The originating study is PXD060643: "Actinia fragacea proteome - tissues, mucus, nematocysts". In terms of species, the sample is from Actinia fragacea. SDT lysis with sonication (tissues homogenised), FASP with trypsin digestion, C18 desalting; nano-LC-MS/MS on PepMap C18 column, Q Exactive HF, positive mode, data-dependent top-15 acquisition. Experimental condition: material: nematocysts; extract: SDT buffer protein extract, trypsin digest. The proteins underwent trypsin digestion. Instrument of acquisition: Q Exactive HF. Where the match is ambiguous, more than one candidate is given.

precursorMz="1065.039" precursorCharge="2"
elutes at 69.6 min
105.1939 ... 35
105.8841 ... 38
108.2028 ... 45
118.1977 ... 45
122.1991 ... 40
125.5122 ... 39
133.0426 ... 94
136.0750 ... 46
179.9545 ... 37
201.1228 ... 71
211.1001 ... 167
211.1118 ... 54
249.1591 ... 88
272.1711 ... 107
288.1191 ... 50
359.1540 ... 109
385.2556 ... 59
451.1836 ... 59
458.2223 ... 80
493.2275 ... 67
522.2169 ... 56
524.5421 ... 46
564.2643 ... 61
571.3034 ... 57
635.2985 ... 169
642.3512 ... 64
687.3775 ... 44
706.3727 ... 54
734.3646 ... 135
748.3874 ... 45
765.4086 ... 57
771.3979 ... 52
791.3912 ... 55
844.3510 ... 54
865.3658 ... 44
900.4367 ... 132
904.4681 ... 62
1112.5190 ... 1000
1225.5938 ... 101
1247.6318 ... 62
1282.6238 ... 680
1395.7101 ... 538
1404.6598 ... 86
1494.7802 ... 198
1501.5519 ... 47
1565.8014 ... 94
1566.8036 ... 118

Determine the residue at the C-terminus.
It is arginine (R).

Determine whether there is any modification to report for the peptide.
No modification to report.

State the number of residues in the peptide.
Length: 20 residues.

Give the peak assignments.
136.0750 is immonium Y; 249.1591 is a(2); 272.1711 is y(2); 288.1191 is internal TDA; 359.1540 is internal TDAA; 385.2556 is y(3); 493.2275 is b(4); 564.2643 is b(5); 635.2985 is b(6); 642.3512 is y(6); 706.3727 is a(7); 734.3646 is b(7); 771.3979 is y(7); 900.4367 is y(8); 904.4681 is b(9); 1112.5190 is y(10); 1225.5938 is y(11); 1282.6238 is y(12); 1395.7101 is y(13); 1494.7802 is y(14); 1565.8014 is y(15); 1566.8036 is y(15) M+1

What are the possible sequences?
YITDAAVIGIPDEEAGELPR, probability 99%

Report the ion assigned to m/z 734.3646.
Peak m/z 734.3646 -> b(7): the first 7 residues (YITDAAV), charge 1+.

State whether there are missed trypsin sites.
The peptide contains none.

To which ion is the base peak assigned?
That's y(10) at m/z 1112.5190, in other words the last 10 residues (PDEEAGELPR), charge 1+.

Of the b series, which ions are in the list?
b4, b5, b6, b7 and b9.